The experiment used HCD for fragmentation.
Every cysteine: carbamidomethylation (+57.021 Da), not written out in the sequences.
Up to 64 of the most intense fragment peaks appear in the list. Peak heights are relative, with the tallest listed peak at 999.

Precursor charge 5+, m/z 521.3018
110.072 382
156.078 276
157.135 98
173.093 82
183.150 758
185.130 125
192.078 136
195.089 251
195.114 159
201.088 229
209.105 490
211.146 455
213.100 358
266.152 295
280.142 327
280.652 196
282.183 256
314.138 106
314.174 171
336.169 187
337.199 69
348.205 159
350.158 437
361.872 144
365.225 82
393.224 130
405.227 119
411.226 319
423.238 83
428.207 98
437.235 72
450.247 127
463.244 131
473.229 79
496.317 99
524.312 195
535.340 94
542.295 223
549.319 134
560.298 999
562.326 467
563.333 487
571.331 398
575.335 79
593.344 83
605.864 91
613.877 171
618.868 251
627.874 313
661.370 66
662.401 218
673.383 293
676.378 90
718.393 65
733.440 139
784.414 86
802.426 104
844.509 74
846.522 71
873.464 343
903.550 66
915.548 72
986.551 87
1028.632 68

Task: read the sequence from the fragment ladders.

Precursor neutral mass is 2601.473 Da (m/z 521.3018, charge state 5+).

The y ladder begins at 19.018 (water plus a proton) and is read from the C-terminus:
y1 156.078: +137.060 = H
y2 213.100: +57.022 = G
y3 350.158: +137.058 = H
y4 463.244: +113.086 = L/I
y5 560.298: +97.054 = P
y6 673.383: +113.085 = L/I
y7 802.426: +129.043 = E
y8 873.464: +71.038 = A
y9 986.551: +113.087 = L/I
Going from the last y ion to the whole peptide (MH+): 1615.93 = a stretch of undetermined residues

In the b series, reading runs from the N-terminus and begins at a proton (1.007):
b2 209.105: +208.098 = maybe A + H; order not shown
b3 280.142: +71.037 = A
b4 393.224: +113.082 = L/I
b5 450.247: +57.023 = G
b6 563.333: +113.086 = L/I
b7 662.401: +99.068 = V
b8 733.440: +71.039 = A
b9 846.522: +113.082 = L/I
b10 903.550: +57.028 = G

Between the cleavages of b 903.550 and y 986.551, by the precursor mass: 713.39 = a stretch of undetermined residues

So far the sequence reads [gap 208.098]ALGLVALG[gap 713.39]LAELPLHGH, with masses in place of the unread parts. I and L are not distinguished.

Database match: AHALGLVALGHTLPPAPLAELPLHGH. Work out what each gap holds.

208.098 Da is AH, whose residues add up to 208.096.
713.39 Da is HTLPPAP, whose residues add up to 713.386.
Calculated mass 2601.454 Da; observed 2601.473 Da.

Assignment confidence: confident, 99%
Assigned peaks: [(110.07, "H immonium"), (156.08, "y1"), (157.14, "internal AL-CO"), (173.09, "internal AE-CO"), (183.15, "internal LP-CO"), (185.13, "internal AL"), (195.09, "y2-H2O"), (195.11, "internal PP"), (201.09, "internal AE"), (209.11, "b2"), (211.15, "internal LP"), (213.10, "y2"), (266.15, "internal PPA"), (280.14, "b3"), (280.65, "y5(2+)"), (282.18, "internal APL"), (314.17, "internal LAE"), (337.20, "y6(2+)"), (348.21, "internal PLH"), (350.16, "y3"), (361.87, "y10(3+)"), (393.22, "b4"), (405.23, "internal PLHG"), (411.23, "internal PLAE"), (437.24, "y8(2+)"), (450.25, "b5"), (463.24, "y4"), (524.31, "internal PLAEL"), (535.34, "a6"), (560.30, "y5"), (562.33, "b12-H2O(2+)"), (563.33, "b6"), (571.33, "b12(2+)"), (618.87, "b13-H2O(2+)"), (627.87, "b13(2+)"), (662.40, "b7"), (673.38, "y6"), (733.44, "b8"), (784.41, "y7-H2O"), (802.43, "y7"), (846.52, "b9"), (873.46, "y8"), (903.55, "b10"), (986.55, "y9")]